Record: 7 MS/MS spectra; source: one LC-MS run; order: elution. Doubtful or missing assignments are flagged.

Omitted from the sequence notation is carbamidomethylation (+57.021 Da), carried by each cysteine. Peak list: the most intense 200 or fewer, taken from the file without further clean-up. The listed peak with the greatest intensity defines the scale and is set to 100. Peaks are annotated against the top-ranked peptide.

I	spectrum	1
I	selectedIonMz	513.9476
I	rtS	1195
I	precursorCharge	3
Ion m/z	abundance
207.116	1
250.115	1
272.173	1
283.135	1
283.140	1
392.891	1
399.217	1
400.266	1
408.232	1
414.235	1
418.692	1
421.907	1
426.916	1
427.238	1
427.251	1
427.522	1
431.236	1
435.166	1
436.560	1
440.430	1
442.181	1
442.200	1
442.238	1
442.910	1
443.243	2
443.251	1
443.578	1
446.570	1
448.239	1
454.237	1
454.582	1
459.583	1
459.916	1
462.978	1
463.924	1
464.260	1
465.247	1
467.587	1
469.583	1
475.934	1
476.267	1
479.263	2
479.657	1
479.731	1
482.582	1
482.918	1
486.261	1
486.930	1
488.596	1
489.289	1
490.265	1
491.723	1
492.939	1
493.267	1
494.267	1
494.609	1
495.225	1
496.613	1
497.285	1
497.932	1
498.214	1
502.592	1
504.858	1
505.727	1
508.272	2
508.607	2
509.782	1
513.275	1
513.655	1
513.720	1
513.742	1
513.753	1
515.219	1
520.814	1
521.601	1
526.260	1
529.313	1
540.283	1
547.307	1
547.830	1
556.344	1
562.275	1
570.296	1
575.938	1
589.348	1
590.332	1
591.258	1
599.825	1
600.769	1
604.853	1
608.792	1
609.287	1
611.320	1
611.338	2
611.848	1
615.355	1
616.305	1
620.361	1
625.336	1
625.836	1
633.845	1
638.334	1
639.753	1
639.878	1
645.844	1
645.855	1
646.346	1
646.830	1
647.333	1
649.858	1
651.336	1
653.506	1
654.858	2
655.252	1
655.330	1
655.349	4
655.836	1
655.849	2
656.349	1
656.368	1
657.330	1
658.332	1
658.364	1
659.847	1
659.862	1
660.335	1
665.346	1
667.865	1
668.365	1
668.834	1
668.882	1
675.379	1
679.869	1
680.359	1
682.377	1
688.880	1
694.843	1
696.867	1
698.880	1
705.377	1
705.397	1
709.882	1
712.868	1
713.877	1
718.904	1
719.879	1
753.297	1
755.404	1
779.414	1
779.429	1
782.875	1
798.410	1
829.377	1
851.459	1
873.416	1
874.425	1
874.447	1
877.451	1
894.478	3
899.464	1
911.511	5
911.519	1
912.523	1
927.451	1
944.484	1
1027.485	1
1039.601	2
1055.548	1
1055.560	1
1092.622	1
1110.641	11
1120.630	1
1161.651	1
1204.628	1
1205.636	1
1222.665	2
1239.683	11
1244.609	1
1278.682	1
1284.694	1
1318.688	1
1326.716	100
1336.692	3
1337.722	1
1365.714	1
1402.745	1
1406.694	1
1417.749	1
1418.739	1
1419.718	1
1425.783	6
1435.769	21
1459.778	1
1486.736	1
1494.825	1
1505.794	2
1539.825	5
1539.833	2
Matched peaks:
272.173 y2
283.140 b3-H2O
399.217 y6-NH3++
400.266 y3
442.910 y11+++
475.934 y12+++
476.267 y12+++ iso1
508.272 precursor-NH3+++
508.607 precursor-NH3+++ iso1
529.313 y4
547.307 y9-NH3++
562.275 b10-NH3++
611.320 b6-H2O
611.338 y10-H2O++
654.858 y11-H2O++
655.349 y11-NH3++
655.849 y11-NH3++ iso1
656.349 y11-NH3++ iso2
894.478 y7-NH3
911.511 y7
1039.601 y8
1092.622 y9-H2O
1110.641 y9
1222.665 y10-NH3
1239.683 y10
1326.716 y11
1337.722 a12
1365.714 b12
1425.783 y12
1539.825 precursor
Rank 1: NVSEAKPREEKPR (confidence 99%)
Mods: none
Order taken from the database: P7-E9

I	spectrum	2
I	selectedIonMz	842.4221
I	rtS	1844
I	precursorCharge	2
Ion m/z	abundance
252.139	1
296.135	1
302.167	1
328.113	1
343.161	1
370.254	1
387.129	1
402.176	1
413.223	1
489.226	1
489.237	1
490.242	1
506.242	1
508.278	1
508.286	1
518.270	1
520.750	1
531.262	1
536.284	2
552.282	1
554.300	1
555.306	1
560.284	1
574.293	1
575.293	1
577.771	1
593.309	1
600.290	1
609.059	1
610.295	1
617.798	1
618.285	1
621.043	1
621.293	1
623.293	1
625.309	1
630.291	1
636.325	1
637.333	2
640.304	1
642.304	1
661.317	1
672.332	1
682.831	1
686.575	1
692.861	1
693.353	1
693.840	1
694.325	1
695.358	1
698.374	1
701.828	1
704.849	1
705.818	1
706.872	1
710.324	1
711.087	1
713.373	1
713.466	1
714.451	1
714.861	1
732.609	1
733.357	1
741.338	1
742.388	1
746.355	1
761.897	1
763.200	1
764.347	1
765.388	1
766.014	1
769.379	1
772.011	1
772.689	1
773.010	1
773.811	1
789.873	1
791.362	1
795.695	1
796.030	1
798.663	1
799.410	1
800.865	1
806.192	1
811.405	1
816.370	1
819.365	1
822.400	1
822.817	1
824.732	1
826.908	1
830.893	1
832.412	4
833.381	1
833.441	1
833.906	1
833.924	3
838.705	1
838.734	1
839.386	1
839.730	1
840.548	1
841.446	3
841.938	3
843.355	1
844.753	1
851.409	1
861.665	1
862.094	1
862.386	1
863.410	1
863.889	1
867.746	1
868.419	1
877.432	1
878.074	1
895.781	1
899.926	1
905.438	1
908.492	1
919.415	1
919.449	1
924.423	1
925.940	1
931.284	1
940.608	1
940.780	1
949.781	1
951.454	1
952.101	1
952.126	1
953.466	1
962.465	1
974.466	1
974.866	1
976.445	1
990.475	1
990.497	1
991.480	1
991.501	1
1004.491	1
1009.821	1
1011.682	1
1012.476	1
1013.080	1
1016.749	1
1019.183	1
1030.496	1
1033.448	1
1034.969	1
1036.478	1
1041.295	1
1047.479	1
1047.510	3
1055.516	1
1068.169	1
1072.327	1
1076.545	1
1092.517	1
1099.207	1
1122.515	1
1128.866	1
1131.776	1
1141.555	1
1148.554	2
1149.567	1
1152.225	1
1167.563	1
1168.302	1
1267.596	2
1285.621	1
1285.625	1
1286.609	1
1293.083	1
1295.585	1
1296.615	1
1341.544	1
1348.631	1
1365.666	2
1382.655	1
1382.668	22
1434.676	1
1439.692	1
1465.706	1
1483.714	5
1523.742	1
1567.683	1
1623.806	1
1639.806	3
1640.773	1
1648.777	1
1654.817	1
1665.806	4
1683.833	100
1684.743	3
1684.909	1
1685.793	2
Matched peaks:
296.135 int. HTG
302.167 b3
489.237 y4
508.286 a5
518.270 b5-H2O
536.284 b5
618.285 y5
637.333 b6
682.831 y13-H2O++
733.357 y14-H2O++
746.355 b15-H2O++
765.388 b8
832.412 y7
833.906 precursor-NH3++
919.449 y8
953.466 b10
990.497 y9
991.501 y9 iso1
1047.510 y10
1148.554 y11
1149.567 y11 iso1
1267.596 y12-H2O
1285.621 y12
1382.668 y13
1465.706 y14-H2O
1483.714 y14
1683.833 precursor
Rank 1: SLTPHTGASTLEAQDR (confidence 90%)
Mods: none
Order taken from the database: S1-L2, A13-R16

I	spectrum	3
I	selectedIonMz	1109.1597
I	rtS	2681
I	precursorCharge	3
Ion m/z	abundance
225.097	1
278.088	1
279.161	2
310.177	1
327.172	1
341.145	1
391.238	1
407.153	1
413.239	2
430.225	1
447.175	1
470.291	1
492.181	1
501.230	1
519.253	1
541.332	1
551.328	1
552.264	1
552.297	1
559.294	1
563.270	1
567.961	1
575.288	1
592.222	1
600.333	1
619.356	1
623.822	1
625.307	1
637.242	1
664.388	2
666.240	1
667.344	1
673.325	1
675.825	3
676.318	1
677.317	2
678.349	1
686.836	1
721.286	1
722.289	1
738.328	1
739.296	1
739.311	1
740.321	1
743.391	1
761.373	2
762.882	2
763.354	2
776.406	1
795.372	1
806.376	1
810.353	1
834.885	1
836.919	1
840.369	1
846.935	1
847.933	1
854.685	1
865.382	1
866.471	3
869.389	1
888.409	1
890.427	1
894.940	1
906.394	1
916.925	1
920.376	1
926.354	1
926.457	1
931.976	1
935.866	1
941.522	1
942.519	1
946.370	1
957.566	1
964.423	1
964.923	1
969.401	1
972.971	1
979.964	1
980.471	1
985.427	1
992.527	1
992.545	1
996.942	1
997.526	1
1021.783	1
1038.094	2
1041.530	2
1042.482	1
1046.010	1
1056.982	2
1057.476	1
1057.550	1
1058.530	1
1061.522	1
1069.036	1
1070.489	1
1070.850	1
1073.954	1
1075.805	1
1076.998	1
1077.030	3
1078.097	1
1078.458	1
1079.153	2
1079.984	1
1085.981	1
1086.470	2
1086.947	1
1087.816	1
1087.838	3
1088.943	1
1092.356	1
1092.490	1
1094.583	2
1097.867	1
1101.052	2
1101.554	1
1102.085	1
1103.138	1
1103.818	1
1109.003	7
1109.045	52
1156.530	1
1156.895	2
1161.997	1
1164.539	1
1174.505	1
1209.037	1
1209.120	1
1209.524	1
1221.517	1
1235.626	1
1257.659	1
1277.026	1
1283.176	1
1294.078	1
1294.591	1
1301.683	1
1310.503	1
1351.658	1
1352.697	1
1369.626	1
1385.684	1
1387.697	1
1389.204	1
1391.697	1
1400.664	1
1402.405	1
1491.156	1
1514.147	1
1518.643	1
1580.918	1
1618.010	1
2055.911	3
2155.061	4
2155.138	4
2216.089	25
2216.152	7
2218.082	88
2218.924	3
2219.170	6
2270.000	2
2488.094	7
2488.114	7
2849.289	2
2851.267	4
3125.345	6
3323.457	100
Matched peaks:
430.225 y4
592.222 b5
600.333 y6
675.825 y12++
721.286 b6-H2O
739.311 b6
795.372 y15-H2O++
890.427 y8-NH3
964.423 y17++
964.923 y17++ iso1
1085.981 y19++
1103.138 precursor-H2O+++
1174.505 b20++
1209.037 y21++
1235.626 y11
1294.078 y23++
2055.911 y18
2218.924 b19
2270.000 y20
2488.094 y22
2849.289 y25
3125.345 y27
Rank 1: TVM[Oxidation]EN[Deamidated]FVAFVDKCCAADDKEACFAVEGPK (confidence 50%); alternatively TVM[Oxidation]ENFVAFVDKCCAADDKEACFAVEGPK selected as M+1 (confidence 20%)

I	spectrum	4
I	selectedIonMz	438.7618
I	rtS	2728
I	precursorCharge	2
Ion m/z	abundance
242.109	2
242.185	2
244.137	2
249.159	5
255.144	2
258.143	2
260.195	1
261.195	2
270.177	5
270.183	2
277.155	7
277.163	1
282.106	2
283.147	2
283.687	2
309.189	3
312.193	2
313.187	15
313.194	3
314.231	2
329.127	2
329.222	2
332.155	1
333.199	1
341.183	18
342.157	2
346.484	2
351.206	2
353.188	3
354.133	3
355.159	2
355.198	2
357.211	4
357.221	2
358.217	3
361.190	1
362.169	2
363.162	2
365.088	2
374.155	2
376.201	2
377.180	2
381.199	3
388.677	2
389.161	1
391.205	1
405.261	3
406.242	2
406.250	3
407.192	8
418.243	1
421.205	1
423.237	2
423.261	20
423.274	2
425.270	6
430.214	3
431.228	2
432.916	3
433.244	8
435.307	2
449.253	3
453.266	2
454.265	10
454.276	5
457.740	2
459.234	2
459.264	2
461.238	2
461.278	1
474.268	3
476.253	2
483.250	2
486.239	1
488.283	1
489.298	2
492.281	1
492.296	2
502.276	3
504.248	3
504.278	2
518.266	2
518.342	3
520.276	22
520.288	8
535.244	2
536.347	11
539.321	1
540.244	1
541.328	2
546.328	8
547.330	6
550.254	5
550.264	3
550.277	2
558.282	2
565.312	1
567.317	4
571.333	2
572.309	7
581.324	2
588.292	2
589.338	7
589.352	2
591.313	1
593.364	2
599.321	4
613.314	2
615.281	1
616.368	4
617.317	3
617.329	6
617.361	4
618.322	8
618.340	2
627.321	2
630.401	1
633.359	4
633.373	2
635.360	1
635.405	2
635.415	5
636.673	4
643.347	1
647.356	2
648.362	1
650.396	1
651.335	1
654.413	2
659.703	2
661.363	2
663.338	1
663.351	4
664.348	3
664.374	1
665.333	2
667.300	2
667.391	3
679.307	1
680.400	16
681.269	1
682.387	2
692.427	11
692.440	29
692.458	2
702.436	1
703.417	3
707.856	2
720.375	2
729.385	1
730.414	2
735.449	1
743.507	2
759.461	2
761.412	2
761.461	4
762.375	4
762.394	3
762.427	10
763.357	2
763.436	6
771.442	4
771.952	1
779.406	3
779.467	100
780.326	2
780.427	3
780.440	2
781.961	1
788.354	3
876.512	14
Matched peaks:
242.185 y2-H2O
260.195 y2
270.183 int. GVI
313.187 a4
341.183 b4
357.211 int. SGVI
423.261 y3
433.244 int. GVIY
454.265 b5
536.347 y4
589.338 a6
599.321 b6-H2O
617.329 b6
635.415 y5
692.440 y6
730.414 b7
761.461 y7-H2O
779.467 y7
Rank 1: PSGVIYIK (confidence 99%)
Mods: none
Order taken from the database: none

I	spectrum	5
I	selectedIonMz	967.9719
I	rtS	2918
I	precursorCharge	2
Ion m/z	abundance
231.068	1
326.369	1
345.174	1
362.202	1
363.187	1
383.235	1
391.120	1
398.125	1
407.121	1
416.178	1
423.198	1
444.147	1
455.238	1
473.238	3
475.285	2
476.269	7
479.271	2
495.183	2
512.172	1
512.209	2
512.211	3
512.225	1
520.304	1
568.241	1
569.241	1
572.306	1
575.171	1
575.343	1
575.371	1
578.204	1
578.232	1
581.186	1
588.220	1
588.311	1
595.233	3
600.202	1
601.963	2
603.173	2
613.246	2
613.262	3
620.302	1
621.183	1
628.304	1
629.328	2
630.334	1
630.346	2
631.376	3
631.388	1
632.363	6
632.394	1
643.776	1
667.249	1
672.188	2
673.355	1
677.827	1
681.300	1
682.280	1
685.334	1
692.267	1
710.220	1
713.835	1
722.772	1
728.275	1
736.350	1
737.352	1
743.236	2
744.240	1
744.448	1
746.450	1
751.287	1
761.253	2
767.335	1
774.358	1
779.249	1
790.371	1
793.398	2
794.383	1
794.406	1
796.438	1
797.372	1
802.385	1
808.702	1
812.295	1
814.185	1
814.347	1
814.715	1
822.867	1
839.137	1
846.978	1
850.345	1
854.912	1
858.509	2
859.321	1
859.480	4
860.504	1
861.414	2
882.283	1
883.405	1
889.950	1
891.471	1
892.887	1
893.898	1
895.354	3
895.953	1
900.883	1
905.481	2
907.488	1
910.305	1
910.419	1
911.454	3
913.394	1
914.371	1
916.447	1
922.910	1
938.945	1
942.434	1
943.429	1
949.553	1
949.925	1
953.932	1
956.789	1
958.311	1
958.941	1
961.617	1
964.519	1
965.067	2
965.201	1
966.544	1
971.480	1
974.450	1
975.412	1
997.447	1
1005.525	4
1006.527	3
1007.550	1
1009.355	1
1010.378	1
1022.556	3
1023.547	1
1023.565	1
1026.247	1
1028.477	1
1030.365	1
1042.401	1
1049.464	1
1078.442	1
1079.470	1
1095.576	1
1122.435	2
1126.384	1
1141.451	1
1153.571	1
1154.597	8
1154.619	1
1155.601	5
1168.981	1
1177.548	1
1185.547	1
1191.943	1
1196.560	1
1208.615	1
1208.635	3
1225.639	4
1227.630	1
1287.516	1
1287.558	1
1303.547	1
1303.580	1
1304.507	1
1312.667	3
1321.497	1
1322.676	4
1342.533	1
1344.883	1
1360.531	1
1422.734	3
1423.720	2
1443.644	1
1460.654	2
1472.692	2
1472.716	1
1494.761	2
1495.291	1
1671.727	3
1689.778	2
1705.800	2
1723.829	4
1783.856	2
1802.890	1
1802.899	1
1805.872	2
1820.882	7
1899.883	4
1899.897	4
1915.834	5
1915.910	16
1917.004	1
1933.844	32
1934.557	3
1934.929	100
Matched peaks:
345.174 y3-H2O
363.187 y3
476.269 y4
495.183 b5-NH3
512.211 b5
575.343 y5
613.262 b6
632.363 y6
859.480 y8
1005.525 y9-NH3
1006.527 y9-NH3 iso1
1022.556 y9
1023.565 y9 iso1
1208.635 y10
1303.580 b11
1322.676 y11
1423.720 y12
1494.761 y13
1705.800 y15-H2O
1723.829 y15
1802.890 y16-H2O
1820.882 y16
1934.929 precursor
Rank 1: NPNDATNWYNLGVLQ[Deamidated]SK (confidence 95%)
Mods: deamidation on Q15
Order taken from the database: N3-D4, N10-L11, Q15-K17

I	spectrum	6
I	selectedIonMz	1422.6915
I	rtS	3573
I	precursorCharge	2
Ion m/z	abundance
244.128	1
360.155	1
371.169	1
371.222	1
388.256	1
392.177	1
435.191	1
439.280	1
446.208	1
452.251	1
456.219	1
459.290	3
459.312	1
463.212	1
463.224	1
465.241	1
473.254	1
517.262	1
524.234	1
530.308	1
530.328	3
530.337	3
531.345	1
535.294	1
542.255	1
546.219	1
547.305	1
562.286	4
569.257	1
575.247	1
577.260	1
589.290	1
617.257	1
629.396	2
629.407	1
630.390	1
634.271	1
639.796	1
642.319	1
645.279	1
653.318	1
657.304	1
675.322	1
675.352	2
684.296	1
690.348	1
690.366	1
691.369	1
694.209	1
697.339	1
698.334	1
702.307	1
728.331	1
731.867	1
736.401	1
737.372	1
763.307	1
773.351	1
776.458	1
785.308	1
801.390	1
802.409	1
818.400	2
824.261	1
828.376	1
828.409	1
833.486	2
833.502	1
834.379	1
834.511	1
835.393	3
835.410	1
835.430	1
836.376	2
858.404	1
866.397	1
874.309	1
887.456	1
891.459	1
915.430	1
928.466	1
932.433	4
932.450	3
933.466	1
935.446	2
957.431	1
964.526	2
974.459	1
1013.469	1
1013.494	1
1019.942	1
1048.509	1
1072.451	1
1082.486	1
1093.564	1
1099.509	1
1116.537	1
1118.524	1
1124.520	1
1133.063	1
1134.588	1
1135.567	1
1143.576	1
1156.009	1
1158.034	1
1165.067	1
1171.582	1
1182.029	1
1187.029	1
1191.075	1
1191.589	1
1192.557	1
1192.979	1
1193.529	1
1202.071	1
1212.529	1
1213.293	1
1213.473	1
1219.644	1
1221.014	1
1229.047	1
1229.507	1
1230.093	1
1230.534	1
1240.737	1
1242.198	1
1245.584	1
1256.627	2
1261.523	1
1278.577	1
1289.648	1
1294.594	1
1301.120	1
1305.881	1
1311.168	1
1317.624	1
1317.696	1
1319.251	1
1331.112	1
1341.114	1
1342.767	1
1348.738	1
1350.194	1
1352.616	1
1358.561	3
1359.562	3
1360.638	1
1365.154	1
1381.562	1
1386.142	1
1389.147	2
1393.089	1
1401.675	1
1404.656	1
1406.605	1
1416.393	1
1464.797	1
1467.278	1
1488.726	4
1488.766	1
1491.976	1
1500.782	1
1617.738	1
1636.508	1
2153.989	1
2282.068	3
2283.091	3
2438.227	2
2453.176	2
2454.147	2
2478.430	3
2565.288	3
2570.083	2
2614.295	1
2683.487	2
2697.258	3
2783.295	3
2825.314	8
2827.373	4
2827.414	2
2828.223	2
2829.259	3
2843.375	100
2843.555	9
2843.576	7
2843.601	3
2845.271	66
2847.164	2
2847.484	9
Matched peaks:
371.222 y3-NH3
388.256 y3
392.177 b3
459.290 y4
463.224 b4
530.328 y5
562.286 b5
629.396 y6
690.348 b6
776.458 y7
801.390 b7-NH3
818.400 b7
833.486 y8
915.430 b8-NH3
932.450 b8
964.526 y9
1013.469 y18++
1093.564 y10
1099.509 b10-NH3
1116.537 b10
1191.075 y21++
1245.584 b11
1256.627 y11
2153.989 y19
2282.068 y20
2565.288 y23
2697.258 b24
Rank 1: DYLAVQQNPSENDLYEMGFVAAQLK selected as M+1 (confidence 90%)
Mods: none
Order taken from the database: D1-Y2, P9-S10, N12-L14, Q23-L24

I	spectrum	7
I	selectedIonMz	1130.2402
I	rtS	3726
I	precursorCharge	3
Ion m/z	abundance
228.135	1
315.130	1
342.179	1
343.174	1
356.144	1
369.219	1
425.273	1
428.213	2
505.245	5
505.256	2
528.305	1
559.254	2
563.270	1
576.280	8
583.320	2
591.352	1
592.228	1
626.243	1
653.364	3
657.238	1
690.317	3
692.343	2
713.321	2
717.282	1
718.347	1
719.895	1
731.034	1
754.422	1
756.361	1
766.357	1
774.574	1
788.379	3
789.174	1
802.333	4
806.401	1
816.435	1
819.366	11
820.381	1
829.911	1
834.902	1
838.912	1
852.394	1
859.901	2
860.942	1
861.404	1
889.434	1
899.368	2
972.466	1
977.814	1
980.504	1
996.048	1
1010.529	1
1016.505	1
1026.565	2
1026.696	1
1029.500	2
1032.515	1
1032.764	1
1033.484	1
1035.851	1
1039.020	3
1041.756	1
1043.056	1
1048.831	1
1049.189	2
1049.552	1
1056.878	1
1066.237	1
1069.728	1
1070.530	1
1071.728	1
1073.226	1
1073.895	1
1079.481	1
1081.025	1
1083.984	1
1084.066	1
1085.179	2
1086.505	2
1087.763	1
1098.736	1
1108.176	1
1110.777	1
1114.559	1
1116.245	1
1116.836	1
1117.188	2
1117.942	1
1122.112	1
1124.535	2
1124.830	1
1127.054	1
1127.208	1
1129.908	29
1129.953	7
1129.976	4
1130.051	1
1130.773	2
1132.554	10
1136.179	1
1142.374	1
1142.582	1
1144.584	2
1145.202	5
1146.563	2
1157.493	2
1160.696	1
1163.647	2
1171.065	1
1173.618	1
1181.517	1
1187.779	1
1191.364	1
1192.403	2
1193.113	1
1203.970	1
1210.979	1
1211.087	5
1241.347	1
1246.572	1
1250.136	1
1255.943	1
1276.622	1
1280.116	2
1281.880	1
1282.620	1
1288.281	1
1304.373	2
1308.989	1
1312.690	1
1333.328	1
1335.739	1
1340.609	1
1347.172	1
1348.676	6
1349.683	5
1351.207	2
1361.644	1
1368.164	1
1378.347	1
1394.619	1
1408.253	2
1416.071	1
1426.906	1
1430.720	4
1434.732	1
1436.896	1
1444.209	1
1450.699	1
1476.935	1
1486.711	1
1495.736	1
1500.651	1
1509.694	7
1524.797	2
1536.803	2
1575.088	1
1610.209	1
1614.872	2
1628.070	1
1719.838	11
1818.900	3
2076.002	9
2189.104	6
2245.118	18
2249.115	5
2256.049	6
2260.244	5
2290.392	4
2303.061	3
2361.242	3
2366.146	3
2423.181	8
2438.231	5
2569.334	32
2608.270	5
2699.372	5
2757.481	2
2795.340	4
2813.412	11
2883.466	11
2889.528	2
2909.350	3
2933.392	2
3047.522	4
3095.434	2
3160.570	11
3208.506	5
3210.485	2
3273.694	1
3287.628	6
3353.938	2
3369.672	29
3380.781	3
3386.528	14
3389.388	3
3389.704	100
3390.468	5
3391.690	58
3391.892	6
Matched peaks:
228.135 b2
315.130 int. ANE
342.179 b3
505.245 b4
559.254 b5-NH3
576.280 b5
591.352 y5
690.317 b6
802.333 b7-NH3
819.366 b7
1016.505 y8
1029.500 b9
1049.552 b19-NH3++
1114.559 y19-H2O++
1129.908 precursor+++
1142.582 b10
1144.584 y9
1312.690 b12
2076.002 y17
2189.104 y18
2569.334 y22
2883.466 y25
3160.570 y27
3273.694 y28
Rank 1: NLNYANEPILGLPGTYLDREQFYDSPFLK selected as M+1 (confidence 90%)
Mods: none
Order taken from the database: P8-I9, P13-E20, F22-D24, S25-K29

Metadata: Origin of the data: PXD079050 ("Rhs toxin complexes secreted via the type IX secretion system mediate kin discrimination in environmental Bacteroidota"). The sample was prepared from Chryseobacterium nematophagum. The study asks how Rhs toxin complexes (RtnA, RtnB, RtnC) of Chryseobacterium nematophagum are secreted and whether secretion depends on the type IX secretion system. Culture supernatant proteins (secretomes) from wild type and a T9SS mutant were compared by label-free proteomics, three replicates each. Conditions of this sample: material: culture supernatant (secreted proteins); time: overnight culture; extract: TCA precipitation. Enzyme: trypsin. Analysis was carried out on timsTOF HT.